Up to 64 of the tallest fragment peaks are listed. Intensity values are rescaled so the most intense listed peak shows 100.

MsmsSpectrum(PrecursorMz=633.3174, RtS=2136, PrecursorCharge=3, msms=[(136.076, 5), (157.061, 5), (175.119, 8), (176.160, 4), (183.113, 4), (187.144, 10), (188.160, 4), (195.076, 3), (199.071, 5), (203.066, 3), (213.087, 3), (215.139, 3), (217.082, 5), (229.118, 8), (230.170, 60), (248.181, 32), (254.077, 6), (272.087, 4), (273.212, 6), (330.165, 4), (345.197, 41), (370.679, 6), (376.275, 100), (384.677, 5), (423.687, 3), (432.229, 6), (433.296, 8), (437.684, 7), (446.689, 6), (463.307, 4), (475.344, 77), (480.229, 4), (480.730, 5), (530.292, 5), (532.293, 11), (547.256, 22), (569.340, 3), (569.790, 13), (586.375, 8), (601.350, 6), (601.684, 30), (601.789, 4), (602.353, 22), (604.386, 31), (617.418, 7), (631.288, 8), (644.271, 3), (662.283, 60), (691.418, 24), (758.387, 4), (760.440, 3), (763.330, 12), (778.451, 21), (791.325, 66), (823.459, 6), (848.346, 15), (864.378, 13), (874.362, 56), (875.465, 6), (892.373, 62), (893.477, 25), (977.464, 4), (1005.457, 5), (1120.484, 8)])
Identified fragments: y1+ at 376.275; y2+ at 475.344; y3+ at 604.386; y4+ at 691.418; y5+ at 778.451; y6+ at 893.477; b1+ at 345.197; b2+ at 432.229; b3+ at 547.256; b4+ at 662.283; b5+ at 791.325; b6+ at 892.373; b7+ at 1005.457; b8+ at 1120.484; y3-H2O+ at 586.375; y5-H2O+ at 760.440; y6-H2O+ at 875.465; b4-H2O+ at 644.271; b6-H2O+ at 874.362; a5+ at 763.330; a6+ at 864.378; a7+ at 977.464; internal-TI-CO at 187.144; internal-SE-H2O at 199.071; internal-SD at 203.066; internal-TI at 215.139; internal-SE at 217.082; internal-ID at 229.118; internal-TID at 330.165; intact tag at 230.170
Ranking:
- [TMT6plex]-DSDDETIDSSEVK[TMT6plex] - 99%
Mods: a TMT 6/10/11-plex tag on the N-terminus and a TMT 6/10/11-plex tag on K13
Formula: C72[13C]8H130N16[15N]2O34
Explained intensity: 74%
Cleavages seen: 12 of 12
From protein: Snustorr, isoform A (snu, Q9VAU1)
Stretches of unproven order: none

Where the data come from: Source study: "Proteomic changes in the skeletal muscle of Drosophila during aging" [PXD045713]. The sample was prepared from Drosophila melanogaster. Conditions of this sample: run type: fraction series; strain: w1118; material: thorax (skeletal muscle), male; mixed conditions: age 1 week and 8 weeks; fraction: 11. Digestion of the proteins employed trypsin. Fragmentation by HCD; spectra measured on Orbitrap Fusion.